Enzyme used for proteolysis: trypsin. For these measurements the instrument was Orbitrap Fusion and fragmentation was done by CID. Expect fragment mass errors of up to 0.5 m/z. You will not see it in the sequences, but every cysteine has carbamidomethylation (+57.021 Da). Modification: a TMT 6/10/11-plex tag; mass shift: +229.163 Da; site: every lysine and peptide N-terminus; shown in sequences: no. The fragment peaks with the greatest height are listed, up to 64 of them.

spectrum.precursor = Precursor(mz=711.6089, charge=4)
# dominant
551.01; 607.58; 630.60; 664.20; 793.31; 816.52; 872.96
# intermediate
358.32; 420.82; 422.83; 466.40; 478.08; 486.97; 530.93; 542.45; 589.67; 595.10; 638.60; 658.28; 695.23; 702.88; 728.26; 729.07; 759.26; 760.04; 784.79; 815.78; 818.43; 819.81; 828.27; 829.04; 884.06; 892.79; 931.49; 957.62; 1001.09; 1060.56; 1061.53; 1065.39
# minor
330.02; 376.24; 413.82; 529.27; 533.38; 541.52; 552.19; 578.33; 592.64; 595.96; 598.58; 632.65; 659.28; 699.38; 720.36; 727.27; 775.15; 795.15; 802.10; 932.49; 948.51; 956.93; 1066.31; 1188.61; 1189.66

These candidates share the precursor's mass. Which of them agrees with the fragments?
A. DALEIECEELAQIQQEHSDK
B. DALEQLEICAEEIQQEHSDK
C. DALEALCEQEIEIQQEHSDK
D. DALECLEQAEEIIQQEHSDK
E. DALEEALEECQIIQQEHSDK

D, namely DALECLEQAEEIIQQEHSDK. For the b and y ions, the match counts are 16 for A, 10 for B, 13 for C, 23 for D and 12 for E.

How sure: 99%
Ion assignments: y1 at 376.24, y3 at 578.33, y5++ at 422.83, y6++ at 486.97, y7++ at 551.01, y8++ at 607.58, y9++ at 664.20, y10++ at 728.26, y11++ at 793.31, y13++ at 892.79, y14++ at 956.93, y14+++ at 638.60, b3 at 529.27, b4 at 658.28, b5 at 818.43, b6 at 931.49, b6++ at 466.40, b7 at 1060.56, b7++ at 530.93, b8 at 1188.61, b10++ at 695.23, b11++ at 759.26, b12++ at 815.78, b16++ at 1065.39, y4++ or y1-H2O at 358.32, b4 M+1 at 659.28, b6 M+1 at 932.49, b7 M+1 at 1061.53, b8 M+1 at 1189.66